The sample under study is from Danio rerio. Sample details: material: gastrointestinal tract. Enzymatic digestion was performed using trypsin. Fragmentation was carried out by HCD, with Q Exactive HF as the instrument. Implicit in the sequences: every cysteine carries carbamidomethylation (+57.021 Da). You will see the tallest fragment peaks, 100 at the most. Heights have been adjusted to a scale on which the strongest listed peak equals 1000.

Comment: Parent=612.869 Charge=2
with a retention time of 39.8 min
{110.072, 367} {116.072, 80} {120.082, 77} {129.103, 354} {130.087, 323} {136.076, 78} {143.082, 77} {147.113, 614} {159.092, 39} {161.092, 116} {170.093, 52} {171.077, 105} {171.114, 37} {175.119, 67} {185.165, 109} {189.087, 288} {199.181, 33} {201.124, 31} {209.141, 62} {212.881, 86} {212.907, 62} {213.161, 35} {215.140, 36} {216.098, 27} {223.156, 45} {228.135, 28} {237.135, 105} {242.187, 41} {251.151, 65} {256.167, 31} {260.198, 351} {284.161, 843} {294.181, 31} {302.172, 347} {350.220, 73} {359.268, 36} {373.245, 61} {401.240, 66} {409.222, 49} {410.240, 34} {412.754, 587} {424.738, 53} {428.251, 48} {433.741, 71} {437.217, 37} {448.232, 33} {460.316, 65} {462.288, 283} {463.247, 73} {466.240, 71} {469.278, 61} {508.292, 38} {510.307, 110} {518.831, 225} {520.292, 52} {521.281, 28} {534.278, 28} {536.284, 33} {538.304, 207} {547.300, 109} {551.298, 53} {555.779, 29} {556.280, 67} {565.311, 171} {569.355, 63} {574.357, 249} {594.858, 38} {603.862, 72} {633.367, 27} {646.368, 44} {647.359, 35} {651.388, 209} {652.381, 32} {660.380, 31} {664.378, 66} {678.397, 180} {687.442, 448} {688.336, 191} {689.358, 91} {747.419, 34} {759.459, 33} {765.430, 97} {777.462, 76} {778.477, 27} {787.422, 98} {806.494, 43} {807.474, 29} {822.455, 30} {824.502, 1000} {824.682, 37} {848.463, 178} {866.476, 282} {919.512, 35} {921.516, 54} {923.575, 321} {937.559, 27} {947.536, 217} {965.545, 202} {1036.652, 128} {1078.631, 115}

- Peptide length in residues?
  It contains 11 residues.

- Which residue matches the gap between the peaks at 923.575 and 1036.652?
  Gap 113.077: leucine or isoleucine (L/I), residue mass 113.084.

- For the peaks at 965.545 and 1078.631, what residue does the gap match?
  The gap comes to 113.086. The residue that fits is leucine or isoleucine (L/I), residue mass 113.084.

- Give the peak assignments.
  147.113 y1+, 260.198 y2+, 359.268 y3+, 460.316 y4+, 574.357 y5+, 687.442 y6+, 824.502 y7+, 412.754 y7++, 923.575 y8+, 462.288 y8++, 1036.652 y9+, 518.831 y9++, 569.355 y10++, 189.087 b2+, 302.172 b3+, 401.240 b4+, 538.304 b5+, 651.388 b6+, 765.430 b7+, 866.476 b8+, 433.741 b8++, 965.545 b9+, 1078.631 b10+, 129.103 y1-H2O+, 130.087 y1-NH3+, 242.187 y2-H2O+, 806.494 y7-H2O+, 807.474 y7-NH3+, 171.077 b2-H2O+, 284.161 b3-H2O+, 520.292 b5-H2O+, 633.367 b6-H2O+, 747.419 b7-H2O+, 848.463 b8-H2O+, 424.738 b8-H2O++, 947.536 b9-H2O+, 161.092 a2+, 373.245 a4+, 510.307 a5+, 603.862 precursor-H2O++, 185.165 int. LV-CO, 201.124 int. TV, 209.141 int. VH-CO, 213.161 int. LV, 215.140 int. TL, 216.098 int. NT, 223.156 int. HI-CO, 228.135 int. IN, 237.135 int. VH, 251.151 int. HI, 350.220 int. LVH, 428.251 int. INTV, 466.240 int. HINT, 110.072 immonium H

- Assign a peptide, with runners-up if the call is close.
  STLVHINTVIK
Estimated probability: 0.99
Alternative assignments: nothing close

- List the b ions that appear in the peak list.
  b2, b3, b4, b5, b6, b7, b8, b9 and b10.